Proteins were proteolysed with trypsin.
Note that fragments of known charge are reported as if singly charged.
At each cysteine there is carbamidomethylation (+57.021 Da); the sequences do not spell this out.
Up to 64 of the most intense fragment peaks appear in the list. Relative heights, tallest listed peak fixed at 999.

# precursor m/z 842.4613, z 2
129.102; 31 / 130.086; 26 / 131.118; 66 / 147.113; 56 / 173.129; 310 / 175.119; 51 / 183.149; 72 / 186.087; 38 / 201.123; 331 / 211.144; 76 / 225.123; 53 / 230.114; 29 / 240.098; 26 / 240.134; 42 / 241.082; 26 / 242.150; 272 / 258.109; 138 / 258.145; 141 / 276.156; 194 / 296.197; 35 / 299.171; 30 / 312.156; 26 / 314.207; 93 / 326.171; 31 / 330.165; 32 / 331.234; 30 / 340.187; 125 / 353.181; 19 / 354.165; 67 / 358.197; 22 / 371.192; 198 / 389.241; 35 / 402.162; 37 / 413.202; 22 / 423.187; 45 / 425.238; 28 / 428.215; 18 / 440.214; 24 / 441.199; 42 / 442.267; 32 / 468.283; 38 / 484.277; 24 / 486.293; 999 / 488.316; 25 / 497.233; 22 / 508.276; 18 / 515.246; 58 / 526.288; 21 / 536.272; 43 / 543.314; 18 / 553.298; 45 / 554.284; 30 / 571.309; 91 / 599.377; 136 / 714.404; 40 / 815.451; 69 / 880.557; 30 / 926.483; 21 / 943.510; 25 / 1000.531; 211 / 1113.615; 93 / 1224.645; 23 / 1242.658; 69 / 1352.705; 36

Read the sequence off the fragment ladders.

The precursor ion (m/z 842.4613, charge 2+) has a neutral mass of 1682.908 Da.

In the y series, reading runs from the C-terminus and begins at water plus a proton (19.018):
y1 147.113: +128.095 = K
y2 276.156: +129.043 = E
y3 389.241: +113.085 = L/I
y4 486.293: +97.052 = P
y5 599.377: +113.084 = L/I
y6 714.404: +115.027 = D
y7 815.451: +101.047 = T
y8 943.510: +128.059 = Q
y9 1000.531: +57.021 = G
y10 1113.615: +113.084 = L/I
y11 1242.658: +129.043 = E
Subtract the last y ion from the whole peptide (MH+): 441.26 = a stretch of undetermined residues

b ions in order from the N-terminus, measured from a proton (1.007):
b2 201.123: +200.116 = maybe L/I + S, or T + V; order not shown
b3 314.207: +113.084 = L/I
b4 442.267: +128.060 = Q
b5 571.309: +129.042 = E

So far the sequence reads <gap 200.116>LQELGQTDLPLEK, with masses in place of the unread parts. I and L are not distinguished.

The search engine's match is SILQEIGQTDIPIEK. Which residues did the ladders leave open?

The gap of 200.116 is SI, calculated 200.116.
Whole peptide: calculated 1682.909 Da, measured 1682.908.

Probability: 0.99
Ions assigned: y1+ 147.113 | y2+ 276.156 | y3+ 389.241 | y4+ 486.293 | y5+ 599.377 | y6+ 714.404 | y7+ 815.451 | y8+ 943.510 | y9+ 1000.531 | y10+ 1113.615 | y11+ 1242.658 | b2+ 201.123 | b3+ 314.207 | b4+ 442.267 | b5+ 571.309 | y1-H2O+ 129.102 | y1-NH3+ 130.086 | y2-H2O+ 258.145 | y4-H2O+ 468.283 | y8-NH3+ 926.483 | y11-H2O+ 1224.645 | y12-H2O+ 1352.705 | b3-H2O+ 296.197 | b4-NH3+ 425.238 | b5-H2O+ 553.298 | b5-NH3+ 554.284 | a2+ 173.129 | a5+ 543.314 | int(IP-CO) 183.149 | int(GQ) 186.087 | int(IP) 211.144 | int(QT) 230.114 | int(QE-H2O) 240.098 | int(LQ) 242.150 | int(QE) 258.109 | int(IGQ) 299.171 | int(TDI-H2O) 312.156 | int(DIP) 326.171 | int(TDI) 330.165 | int(PIE) 340.187 | int(LQE-H2O) 353.181 | int(LQE) 371.192 | int(GQTD) 402.162 | int(QEIG) 428.215 | int(ILQE) 484.277